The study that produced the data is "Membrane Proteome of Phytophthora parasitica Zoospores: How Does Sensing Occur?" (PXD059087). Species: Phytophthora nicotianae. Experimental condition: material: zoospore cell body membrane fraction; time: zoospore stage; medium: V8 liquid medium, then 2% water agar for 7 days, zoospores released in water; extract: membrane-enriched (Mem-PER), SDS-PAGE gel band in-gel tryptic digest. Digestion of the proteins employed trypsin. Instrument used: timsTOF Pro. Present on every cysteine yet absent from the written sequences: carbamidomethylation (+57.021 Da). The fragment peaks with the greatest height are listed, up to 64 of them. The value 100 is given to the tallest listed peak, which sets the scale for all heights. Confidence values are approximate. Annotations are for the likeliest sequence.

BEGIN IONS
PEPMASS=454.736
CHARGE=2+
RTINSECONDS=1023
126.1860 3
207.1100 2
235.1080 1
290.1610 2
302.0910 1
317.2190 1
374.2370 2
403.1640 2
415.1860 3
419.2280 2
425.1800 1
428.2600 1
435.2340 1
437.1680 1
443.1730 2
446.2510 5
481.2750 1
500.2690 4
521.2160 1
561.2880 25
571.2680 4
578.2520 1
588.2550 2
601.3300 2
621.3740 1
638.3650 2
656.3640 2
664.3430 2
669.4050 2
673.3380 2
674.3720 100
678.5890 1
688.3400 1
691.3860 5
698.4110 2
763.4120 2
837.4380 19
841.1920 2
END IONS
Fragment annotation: a2 (207.1100) | b2 (235.1080) | y3 (317.2190) | internal LDEG (415.1860) | y5 (561.2880) | y6-18 (656.3640) | y6 (674.3720) | y7 (837.4380)
Suggested sequence: AYLDEGLK
Chance of being right: 0.90
Molecular formula: C41H65N9O14 | Monoisotopic mass: 907.4651 Da | Explained intensity: 72% | Order not shown by the fragments: D4-E5, G6-K8